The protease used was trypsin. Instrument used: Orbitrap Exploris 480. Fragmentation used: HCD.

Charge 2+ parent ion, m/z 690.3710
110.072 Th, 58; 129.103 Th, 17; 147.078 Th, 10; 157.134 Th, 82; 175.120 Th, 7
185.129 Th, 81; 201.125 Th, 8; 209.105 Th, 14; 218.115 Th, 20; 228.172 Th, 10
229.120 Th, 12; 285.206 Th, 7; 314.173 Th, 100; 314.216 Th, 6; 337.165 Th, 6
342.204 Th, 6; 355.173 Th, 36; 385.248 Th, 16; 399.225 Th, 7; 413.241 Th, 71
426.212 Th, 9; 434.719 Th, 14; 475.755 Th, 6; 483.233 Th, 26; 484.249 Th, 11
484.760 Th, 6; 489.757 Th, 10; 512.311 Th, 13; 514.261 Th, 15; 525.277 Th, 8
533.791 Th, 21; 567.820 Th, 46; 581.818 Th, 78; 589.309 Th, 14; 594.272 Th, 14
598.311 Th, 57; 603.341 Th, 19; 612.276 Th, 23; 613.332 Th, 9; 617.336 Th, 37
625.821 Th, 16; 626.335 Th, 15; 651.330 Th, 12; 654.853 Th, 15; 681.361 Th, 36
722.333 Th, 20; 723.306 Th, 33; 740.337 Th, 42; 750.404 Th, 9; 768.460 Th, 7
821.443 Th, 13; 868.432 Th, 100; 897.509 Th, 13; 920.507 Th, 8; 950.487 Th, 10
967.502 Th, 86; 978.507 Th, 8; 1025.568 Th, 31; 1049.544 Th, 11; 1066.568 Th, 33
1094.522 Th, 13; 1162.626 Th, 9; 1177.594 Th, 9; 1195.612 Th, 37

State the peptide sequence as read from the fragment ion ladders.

Precursor (2+) at m/z 690.3710: neutral mass 1378.727 Da.

y-ion series, C-terminus onward, starting at 19.018 (water plus a proton):
y1 147.078: +128.060 = Q
y2 218.115: +71.037 = A
y3 355.173: +137.058 = H
y4 426.212: +71.039 = A
y5 483.233: +57.021 = G
y6 612.276: +129.043 = E
y7 740.337: +128.061 = Q
y8 868.432: +128.095 = K
y9 967.502: +99.070 = V
y10 1066.568: +99.066 = V
y11 1195.612: +129.044 = E
Remaining mass between the last y ion and MH+: 184.12 = perhaps A + L/I (order unknown)

b ions read from the N-terminal end; the starting point is a proton (1.007):
b2 185.129: +184.122 = perhaps A + L/I (order unknown)
b3 314.173: +129.044 = E
b4 413.241: +99.068 = V
b5 512.311: +99.070 = V
b7 768.460: +256.149 = perhaps K + Q (order unknown)
b8 897.509: +129.049 = E
b? 1025.568: +128.059 = perhaps Q, or A + G (order unknown)
b? 1162.626: +137.058 = H
Subtract the last b ion from the whole peptide (MH+, less water): 199.10 = perhaps A + Q (order unknown)

Partial sequence: (184.122 Da)EVVKQEGAHAQ.

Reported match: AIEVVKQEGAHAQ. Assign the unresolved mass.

- AI: calculated 184.121, observed 184.122
Peptide mass: 1378.720 Da (calculated).

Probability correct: 0.99
Matched peaks: 110.07 imm H | 147.08 y1 | 157.13 a2 | 185.13 b2 | 201.13 internal-EV-CO | 209.11 internal-AH | 218.12 y2 | 228.17 internal-VK | 229.12 internal-EV | 314.17 b3 | 337.17 y3-H2O | 342.20 internal-IEV | 355.17 y3 | 385.25 a4 | 413.24 b4 | 426.21 y4 | 434.72 y8++ | 483.23 y5 | 484.25 y9++ | 512.31 b5 | 525.28 y10-NH3++ | 533.79 y10++ | 581.82 b11++ | 589.31 y11-H2O++ | 594.27 y6-H2O | 598.31 y11++ | 612.28 y6 | 617.34 b12++ | 654.85 y12++ | 681.36 prec-H2O++ | 723.31 y7-NH3 | 740.34 y7 | 768.46 b7 | 868.43 y8 | 897.51 b8 | 967.50 y9 | 1025.57 b10 | 1049.54 y10-NH3 | 1066.57 y10 | 1162.63 b11 | 1177.59 y11-H2O | 1195.61 y11